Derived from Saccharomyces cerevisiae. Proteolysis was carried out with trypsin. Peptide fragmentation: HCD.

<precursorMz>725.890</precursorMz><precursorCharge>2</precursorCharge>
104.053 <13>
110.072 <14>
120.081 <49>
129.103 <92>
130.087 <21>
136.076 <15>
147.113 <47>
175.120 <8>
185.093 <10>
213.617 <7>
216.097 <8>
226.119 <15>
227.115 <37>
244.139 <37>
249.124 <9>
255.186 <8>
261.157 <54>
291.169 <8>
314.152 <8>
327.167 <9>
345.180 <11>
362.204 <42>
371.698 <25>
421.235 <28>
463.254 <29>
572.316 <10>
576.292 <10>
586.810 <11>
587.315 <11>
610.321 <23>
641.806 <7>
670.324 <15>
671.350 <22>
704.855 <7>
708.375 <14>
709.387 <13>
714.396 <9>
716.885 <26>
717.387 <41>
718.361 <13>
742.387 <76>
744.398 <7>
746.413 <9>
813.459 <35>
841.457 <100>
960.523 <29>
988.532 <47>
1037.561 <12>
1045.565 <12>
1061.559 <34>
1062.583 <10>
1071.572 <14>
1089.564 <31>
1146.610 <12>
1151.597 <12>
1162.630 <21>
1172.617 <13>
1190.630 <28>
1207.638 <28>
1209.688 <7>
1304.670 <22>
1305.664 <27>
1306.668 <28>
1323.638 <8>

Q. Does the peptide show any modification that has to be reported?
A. No, none.

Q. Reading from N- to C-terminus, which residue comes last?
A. K = lysine.

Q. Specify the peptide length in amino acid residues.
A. Residue count: 14.

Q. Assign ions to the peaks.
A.
ion	m/z
b9	841.457
y1-H2O	129.103
b8	742.387
y2	261.157
immonium F	120.081
y1	147.113
b10	988.532
y3	362.204
p-NH3(2+)	717.387
b2-NH3	227.115
b2	244.139
a9	813.459
b11	1089.564
y4	463.254
y12	1207.638
b9(2+)	421.235
b13 iso2	1306.668
b12	1190.630
b13 iso1	1305.664
p-H2O(2+)	716.885
b8(2+)	371.698
y5	610.321
b13	1304.670
b7	671.350
y1-NH3	130.087
a12	1162.630
b11-H2O	1071.572
b12-H2O	1172.617
y6	709.387
b12-H2O(2+) iso1	587.315
b12-H2O(2+)	586.810
y3-NH3	345.180
internal PS	185.093
internal FT	249.124
a8	714.396
internal TN	216.097

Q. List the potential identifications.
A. SRPSTAAAVFTTNK
Probability correct: 99%

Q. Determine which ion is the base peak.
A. The peak at m/z 841.457 is b9: the first 9 residues (SRPSTAAAV), charge 1+.

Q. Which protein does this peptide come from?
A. Arginine biosynthesis bifunctional protein ArgJ, mitochondrial (ARG7, Q04728), residues 58 to 71.

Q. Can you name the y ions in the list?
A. y1, y2, y3, y4, y5, y6 and y12.